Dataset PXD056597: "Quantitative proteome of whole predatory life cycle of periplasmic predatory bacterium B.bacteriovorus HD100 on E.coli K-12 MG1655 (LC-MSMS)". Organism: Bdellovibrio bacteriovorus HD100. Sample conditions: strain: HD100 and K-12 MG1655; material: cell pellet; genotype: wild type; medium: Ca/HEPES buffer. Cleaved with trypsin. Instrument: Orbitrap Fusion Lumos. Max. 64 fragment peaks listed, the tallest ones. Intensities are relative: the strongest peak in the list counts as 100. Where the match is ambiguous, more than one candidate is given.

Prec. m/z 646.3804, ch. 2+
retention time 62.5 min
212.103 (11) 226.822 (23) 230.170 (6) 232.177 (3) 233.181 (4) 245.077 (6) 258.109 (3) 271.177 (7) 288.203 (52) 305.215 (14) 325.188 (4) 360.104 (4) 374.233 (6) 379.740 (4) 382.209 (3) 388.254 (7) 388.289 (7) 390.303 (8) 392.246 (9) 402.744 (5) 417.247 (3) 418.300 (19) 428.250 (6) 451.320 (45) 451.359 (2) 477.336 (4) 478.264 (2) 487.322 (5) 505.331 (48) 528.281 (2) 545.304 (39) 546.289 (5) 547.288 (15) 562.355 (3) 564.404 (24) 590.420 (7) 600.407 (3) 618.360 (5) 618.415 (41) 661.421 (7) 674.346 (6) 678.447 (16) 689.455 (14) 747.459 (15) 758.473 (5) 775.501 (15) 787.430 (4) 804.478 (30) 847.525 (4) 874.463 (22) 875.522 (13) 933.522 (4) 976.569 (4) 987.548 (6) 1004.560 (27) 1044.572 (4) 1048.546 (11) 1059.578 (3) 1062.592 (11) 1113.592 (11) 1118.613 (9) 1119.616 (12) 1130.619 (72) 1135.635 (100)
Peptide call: (+304.21)-LSIEGAEIR
Est. probability: 99%
Monoisotopic mass: 1290.7468 Da
Precursor error: -0.4 ppm
Intensity explained: 43%
Bond coverage: 7 of 8
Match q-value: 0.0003
Protein's organism: Bdellovibrio bacteriovorus
Neutral mass: 1290.746 Da
Peak assignments: 288.203 y2, 417.247 y3, 545.304 y5, 674.346 y6, 787.430 y7, 874.463 y8, 418.300 b1, 505.331 b2, 618.415 b3, 747.459 b4, 804.478 b5, 875.522 b6, 1004.560 b7, 271.177 y2-NH3, 528.281 y5-NH3, 487.322 b2-H2O, 600.407 b3-H2O, 390.303 a1, 477.336 a2, 590.420 a3, 847.525 a6, 976.569 a7, 258.109 internal-EGA, 305.215 cleaved tag
Apparently also in the isolation window: (+304.21)-SLIADEDNPNLK(+304.21) (3+, m/z 646.36): 451.320 y1, 564.404 y2, 678.447 y3, 689.455 b4, 775.501 y4, 933.522 b6, 1048.546 b7